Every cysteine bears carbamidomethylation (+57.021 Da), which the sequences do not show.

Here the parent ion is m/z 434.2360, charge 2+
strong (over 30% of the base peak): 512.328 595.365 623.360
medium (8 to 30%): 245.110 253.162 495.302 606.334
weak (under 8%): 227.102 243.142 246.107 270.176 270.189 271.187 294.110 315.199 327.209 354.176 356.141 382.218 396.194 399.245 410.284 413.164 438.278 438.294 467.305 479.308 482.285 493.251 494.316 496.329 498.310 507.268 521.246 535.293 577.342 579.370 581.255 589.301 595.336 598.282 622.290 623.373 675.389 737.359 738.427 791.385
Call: LRPAGQPE
Confidence in the match: 95%
Mods: none | Error: -4.1 ppm | Bonds covered: 4 of 7 | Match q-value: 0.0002 | Protein match: Trigger factor (tig, B8GX17) | Protein's organism: Caulobacter vibrioides | Order not shown by the fragments: L1-R2, P3-A4, P7-E8
Annotation:
227.10,y2-H2O
245.11,y2
253.16,b2-NH3
270.19,b2
354.18,internal PAGQ
356.14,y3-NH3
382.22,internal RPAG
410.28,a4
413.16,y4-NH3
438.28,b4
467.31,a5
495.30,b5
581.26,y6-NH3
595.37,a6
598.28,y6
606.33,b6-NH3
623.36,b6
737.36,y7-NH3

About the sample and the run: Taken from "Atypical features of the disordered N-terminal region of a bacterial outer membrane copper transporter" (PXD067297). Organism of origin: Caulobacter vibrioides NA1000. Sample details: strain: NA1000; medium: PYE. The sample was digested using trypsin. Acquired on timsTOF Pro.